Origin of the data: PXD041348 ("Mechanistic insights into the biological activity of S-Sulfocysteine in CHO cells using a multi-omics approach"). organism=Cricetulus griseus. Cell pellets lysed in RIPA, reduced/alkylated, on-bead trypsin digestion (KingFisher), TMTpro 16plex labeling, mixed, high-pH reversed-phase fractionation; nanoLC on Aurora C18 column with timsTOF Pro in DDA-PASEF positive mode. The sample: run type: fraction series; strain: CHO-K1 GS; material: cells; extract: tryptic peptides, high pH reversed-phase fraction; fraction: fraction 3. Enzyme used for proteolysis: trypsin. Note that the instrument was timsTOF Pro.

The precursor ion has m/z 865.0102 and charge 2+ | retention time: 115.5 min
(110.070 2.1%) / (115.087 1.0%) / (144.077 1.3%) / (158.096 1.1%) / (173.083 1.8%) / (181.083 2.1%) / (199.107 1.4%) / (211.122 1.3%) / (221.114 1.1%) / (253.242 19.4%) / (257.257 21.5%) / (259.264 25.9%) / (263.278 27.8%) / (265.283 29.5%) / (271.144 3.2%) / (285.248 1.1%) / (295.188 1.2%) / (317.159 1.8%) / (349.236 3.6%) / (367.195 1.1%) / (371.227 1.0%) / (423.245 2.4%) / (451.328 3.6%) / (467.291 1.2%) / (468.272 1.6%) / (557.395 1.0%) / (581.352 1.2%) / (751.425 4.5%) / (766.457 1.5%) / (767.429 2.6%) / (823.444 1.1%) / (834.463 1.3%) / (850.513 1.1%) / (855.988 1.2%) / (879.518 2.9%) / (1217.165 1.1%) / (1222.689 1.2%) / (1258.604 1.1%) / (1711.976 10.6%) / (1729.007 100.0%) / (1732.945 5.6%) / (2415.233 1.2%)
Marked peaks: y1+ at 451.328; y4+ at 751.425; b1+ at 468.272; b2+ at 581.352; b4+ at 766.457; b5+ at 879.518; p-H2O++ at 855.988; p+ at 1729.007
Possible identities: {"(+304.21)-YIANLVNADK(+304.21)": "highly likely, 90%"}
Modifications: a TMTpro tag on the N-terminus and a TMTpro tag on K10
Molecular formula: C66[13C]14H131N15[15N]4O22
Calculated mass: 1728.0067 Da
Intensity explained: 39%
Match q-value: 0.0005
Order taken from the database: A3-N4, N7-D9